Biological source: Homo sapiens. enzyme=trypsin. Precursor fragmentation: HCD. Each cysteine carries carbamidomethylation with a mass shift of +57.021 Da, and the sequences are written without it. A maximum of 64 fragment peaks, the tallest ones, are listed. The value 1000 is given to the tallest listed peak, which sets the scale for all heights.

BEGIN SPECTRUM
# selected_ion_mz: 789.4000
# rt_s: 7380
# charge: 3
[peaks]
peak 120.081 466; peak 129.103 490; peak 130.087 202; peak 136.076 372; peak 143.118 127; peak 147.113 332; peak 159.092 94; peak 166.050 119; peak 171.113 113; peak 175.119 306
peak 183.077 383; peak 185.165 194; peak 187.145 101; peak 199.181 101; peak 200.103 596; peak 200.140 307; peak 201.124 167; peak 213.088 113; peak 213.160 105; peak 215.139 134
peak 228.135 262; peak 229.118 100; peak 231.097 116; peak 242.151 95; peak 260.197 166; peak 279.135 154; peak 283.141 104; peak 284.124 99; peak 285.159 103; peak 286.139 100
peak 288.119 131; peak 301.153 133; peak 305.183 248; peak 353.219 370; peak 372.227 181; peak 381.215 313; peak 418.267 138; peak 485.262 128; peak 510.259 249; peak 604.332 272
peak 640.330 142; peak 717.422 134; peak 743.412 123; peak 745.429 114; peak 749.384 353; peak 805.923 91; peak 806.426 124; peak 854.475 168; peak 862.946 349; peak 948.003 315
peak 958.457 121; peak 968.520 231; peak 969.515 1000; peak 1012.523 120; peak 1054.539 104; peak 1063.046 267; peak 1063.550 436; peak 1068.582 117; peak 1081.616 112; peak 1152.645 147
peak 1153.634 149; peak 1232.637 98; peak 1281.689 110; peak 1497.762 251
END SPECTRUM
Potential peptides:
* [Acetyl]-AQTEGINISEEALNHLGEIGTK	high
Molecular formula: C100H164N28O38 | Monoisotopic mass: 2365.1761 Da | Error: +0.9 ppm | Share of listed intensity explained: 39% | Backbone bonds with an ion: 15 of 21 | From protein: RuvB-like 1 (RUVBL1, Q9Y265) | Protein positions: 379-400 | Stretches of unproven order: A1-Q2, G5-I6, S9-E10, A12-L13, G17-E18, G20-T21
Peak labels:
129.103: y(1)-H2O
1063.550: y(20) 2+ M+1
749.384: y(14) 2+
862.946: y(16) 2+
147.113: y(1)
948.003: y(18) 2+
604.332: y(6)
1063.046: y(20) 2+
1497.762: y(14)
305.183: y(3)
968.520: y(9)
130.087: y(1)-NH3
854.475: y(8)
201.124: y(4)-NH3 2+
1152.645: y(11)
418.267: y(4)
717.422: y(7)
288.119: int(TEG)
806.426: y(15) 2+ M+1
1012.523: y(19) 2+
1281.689: y(12)
1054.539: y(20)-NH3 2+
285.159: int(GIN)
805.923: y(15) 2+